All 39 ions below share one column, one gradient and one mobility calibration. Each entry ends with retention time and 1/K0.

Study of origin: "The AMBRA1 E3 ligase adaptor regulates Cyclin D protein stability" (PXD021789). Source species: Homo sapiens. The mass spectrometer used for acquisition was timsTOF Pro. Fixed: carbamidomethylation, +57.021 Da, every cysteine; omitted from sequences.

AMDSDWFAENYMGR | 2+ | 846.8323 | 24.3 min | 1.065
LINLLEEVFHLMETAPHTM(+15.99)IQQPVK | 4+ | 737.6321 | 42.2 min | 0.934
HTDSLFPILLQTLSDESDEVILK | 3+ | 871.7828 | 40.0 min | 0.984
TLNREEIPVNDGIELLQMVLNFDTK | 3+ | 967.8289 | 43.0 min | 1.027
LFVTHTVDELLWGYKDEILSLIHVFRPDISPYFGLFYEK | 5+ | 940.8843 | 46.9 min | 1.082
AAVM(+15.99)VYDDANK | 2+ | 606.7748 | 8.2 min | 0.899
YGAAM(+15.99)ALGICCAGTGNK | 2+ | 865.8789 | 15.9 min | 1.072
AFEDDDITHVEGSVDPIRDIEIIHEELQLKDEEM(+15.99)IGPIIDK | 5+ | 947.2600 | 34.8 min | 1.089
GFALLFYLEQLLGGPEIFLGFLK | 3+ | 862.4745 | 47.2 min | 1.114
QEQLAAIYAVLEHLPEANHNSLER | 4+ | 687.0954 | 32.8 min | 0.937
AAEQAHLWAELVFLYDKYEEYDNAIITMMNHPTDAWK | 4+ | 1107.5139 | 43.7 min | 1.143
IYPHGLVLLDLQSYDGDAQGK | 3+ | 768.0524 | 27.1 min | 0.928
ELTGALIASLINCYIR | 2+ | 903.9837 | 40.6 min | 1.125
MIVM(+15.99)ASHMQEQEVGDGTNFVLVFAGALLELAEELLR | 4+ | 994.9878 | 47.3 min | 1.031
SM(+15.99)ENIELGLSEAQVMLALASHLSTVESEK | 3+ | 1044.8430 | 40.6 min | 1.206
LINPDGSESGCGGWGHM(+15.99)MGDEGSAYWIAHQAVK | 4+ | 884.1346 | 22.6 min | 1.092
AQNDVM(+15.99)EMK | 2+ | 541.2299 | 0.9 min | 0.862
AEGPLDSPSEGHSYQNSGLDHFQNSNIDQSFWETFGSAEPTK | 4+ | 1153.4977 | 28.0 min | 1.029
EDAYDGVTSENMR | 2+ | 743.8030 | 11.2 min | 0.984
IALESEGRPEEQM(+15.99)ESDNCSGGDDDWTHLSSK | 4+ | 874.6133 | 17.0 min | 0.952
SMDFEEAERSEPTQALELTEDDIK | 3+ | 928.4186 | 24.6 min | 1.016
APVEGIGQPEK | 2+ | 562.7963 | 8.7 min | 0.880
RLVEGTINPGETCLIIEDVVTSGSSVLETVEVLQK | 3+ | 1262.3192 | 45.3 min | 1.173
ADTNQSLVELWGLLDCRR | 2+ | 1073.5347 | 36.3 min | 1.243
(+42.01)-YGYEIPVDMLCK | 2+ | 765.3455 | 11.4 min | 1.043
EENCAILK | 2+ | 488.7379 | 7.2 min | 0.882
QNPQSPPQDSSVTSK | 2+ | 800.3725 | 5.4 min | 1.030
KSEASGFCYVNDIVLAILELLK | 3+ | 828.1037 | 47.1 min | 1.045
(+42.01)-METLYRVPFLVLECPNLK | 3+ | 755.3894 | 39.5 min | 0.995
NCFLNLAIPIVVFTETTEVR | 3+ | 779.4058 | 43.1 min | 1.034
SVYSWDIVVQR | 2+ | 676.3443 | 23.1 min | 0.973
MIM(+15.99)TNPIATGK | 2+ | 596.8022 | 12.2 min | 0.920
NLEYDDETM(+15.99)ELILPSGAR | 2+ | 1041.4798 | 22.9 min | 1.173
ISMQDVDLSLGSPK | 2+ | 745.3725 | 22.3 min | 1.033
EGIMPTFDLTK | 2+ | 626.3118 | 24.0 min | 0.950
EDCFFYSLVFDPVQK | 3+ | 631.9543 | 33.5 min | 0.889
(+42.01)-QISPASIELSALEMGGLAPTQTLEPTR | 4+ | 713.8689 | 40.0 min | 0.968
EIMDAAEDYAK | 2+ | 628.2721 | 14.5 min | 0.946
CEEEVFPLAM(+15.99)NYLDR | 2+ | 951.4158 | 26.2 min | 1.139